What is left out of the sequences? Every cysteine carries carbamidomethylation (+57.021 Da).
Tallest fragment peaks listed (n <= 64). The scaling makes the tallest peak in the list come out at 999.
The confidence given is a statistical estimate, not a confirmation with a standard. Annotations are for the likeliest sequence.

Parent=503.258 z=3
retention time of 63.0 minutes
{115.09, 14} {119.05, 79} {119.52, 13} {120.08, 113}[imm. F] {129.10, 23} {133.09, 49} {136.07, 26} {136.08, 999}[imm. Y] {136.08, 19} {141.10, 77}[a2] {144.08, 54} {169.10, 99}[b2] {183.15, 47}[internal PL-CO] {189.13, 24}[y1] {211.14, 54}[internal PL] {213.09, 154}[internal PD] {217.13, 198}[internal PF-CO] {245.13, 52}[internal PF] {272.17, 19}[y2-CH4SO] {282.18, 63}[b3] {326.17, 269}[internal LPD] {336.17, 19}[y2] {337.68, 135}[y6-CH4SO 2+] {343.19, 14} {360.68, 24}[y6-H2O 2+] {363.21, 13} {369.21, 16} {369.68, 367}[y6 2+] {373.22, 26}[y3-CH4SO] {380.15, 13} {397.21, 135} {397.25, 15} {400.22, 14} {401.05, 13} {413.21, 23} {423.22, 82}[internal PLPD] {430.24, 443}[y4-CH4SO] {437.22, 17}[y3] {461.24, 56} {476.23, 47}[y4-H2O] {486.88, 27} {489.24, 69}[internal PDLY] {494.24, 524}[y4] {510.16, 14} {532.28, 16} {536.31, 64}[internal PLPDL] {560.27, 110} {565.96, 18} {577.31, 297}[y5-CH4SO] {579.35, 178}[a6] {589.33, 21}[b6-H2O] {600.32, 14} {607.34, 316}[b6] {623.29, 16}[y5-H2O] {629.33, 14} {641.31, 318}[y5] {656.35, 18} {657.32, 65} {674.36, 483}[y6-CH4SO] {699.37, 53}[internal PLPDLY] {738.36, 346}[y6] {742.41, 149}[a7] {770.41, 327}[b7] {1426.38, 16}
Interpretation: APLPDLYPFGTM(ox)R(me)
Match probability: 0.99
Runners-up: none
Mods: oxidation on M12 and methylation on R13 | Measured neutral mass: 1506.752 Da

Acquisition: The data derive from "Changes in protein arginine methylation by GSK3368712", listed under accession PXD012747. The sample was obtained from Homo sapiens. Peptides were produced with trypsin as the protease. Spectra were acquired by HCD fragmentation.